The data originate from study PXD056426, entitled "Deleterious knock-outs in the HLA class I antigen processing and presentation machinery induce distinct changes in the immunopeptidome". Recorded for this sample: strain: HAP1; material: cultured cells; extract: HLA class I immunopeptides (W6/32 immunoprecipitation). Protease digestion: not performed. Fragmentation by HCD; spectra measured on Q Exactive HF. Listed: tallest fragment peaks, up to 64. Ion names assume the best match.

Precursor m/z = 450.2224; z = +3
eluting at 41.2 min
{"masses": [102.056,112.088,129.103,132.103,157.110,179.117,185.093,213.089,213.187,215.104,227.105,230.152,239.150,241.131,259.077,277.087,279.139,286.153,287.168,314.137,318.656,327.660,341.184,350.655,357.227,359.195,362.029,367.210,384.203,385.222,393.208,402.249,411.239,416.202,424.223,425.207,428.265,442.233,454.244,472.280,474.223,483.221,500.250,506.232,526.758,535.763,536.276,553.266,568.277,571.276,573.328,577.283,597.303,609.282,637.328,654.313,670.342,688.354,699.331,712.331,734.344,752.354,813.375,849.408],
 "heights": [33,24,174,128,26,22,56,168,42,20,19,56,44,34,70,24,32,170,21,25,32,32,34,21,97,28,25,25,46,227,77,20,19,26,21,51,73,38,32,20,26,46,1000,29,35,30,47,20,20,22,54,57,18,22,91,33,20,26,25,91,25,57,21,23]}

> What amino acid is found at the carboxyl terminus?
Leucine or isoleucine, symbol L/I.

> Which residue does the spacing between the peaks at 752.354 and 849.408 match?
Here the gap is 97.054, a match for proline (P) with its residue mass of 97.053.

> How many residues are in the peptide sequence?
It has 11 residues.

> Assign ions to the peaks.
b4 = 500.25, b3 = 385.22, int. DP = 213.09, y1 = 132.10, a3 = 357.23, y6 = 752.35, int. DP-CO = 185.09, y7^2 = 425.21, b4-NH3 = 483.22, imm E = 102.06, b6 = 654.31, b6-H2O^2 = 318.66, b6^2 = 327.66, b9-H2O^2 = 535.76, y7-H2O^2 = 416.20, y6-H2O = 734.34, b3-H2O = 367.21, imm R-NH3 = 112.09, y7 = 849.41, b10^2 = 609.28, b5 = 597.30

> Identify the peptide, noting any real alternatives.
DLRDPGRDYEL (0.90)

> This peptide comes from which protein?
THO complex subunit 5 (THOC5, Q13769), residues 44 to 54.

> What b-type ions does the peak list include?
b3, b4, b5, b6 and b10.